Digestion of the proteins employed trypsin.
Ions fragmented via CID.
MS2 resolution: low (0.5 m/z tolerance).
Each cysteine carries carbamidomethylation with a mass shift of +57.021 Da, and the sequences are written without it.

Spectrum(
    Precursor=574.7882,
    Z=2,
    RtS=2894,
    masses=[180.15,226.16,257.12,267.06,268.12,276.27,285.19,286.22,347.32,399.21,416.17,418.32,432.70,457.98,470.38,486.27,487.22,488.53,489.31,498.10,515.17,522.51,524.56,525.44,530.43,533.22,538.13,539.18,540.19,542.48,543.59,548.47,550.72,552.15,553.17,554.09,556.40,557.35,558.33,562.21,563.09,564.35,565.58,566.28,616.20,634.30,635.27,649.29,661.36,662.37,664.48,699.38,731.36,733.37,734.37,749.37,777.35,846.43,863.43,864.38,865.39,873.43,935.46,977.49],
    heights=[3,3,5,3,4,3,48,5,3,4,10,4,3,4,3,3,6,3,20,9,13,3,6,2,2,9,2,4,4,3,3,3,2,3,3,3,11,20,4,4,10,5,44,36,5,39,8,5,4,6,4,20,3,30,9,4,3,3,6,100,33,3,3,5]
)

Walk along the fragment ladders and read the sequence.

The precursor sits at m/z 574.7882 with charge 2+, so the neutral mass is 1147.562 Da.

Reading the y ions from the C-terminus, with water plus a proton (19.018) as the start:
y2 276.27: +257.25 = a gap consistent with A + W, or C(+57.02) + P, or E + K/Q, or R + T
y3 347.32: +71.05 = A
y4 418.32: +71.00 = A
y5 533.22: +114.90 = D
y6 634.30: +101.08 = T
y7 733.37: +99.07 = V
y8 864.38: +131.01 = M
y9 977.49: +113.11 = L/I
Interval from the last y ion to the full peptide (MH+): 171.08 = a gap consistent with G + N

b series, read from the N-terminus, beginning at a proton (1.007):
b? 285.19: +284.18 = a gap consistent with F + H, or H + M(+15.99), or K/Q + R
b? 416.17: +130.98 = M
b? 515.17: +99.00 = V
b? 731.36: +216.19 = a gap consistent with D + T, or E + S
b? 873.43: +142.07 = a gap consistent with A + A
Delta (MH+ - H2O - last b): 257.13 = a gap consistent with A + W, or C(+57.02) + P, or E + K/Q, or R + T

The steps fix <171.08>LMVTDAA<257.25>, where a mass stands for residues that they leave open. Each L may be isoleucine.

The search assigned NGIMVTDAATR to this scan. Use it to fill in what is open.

The gap of 171.08 is NG, calculated 171.064.
The gap of 257.25 is TR, calculated 257.149.
Total: 1147.566 Da calculated, 1147.562 Da from the precursor.

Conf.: 99%
Fragment annotation: 257.12 -> a3, 268.12 -> b3-NH3, 276.27 -> y2, 285.19 -> b3, 347.32 -> y3, 399.21 -> b4-NH3, 416.17 -> b4, 418.32 -> y4, 432.70 -> y8++, 487.22 -> a5, 489.31 -> y9++, 498.10 -> b5-NH3, 515.17 -> b5, 533.22 -> y5, 565.58 -> parent-H2O++, 634.30 -> y6, 635.27 -> y6 13C, 731.36 -> b7, 733.37 -> y7, 734.37 -> y7 13C, 846.43 -> y8-H2O, 864.38 -> y8, 865.39 -> y8 13C, 873.43 -> b9, 977.49 -> y9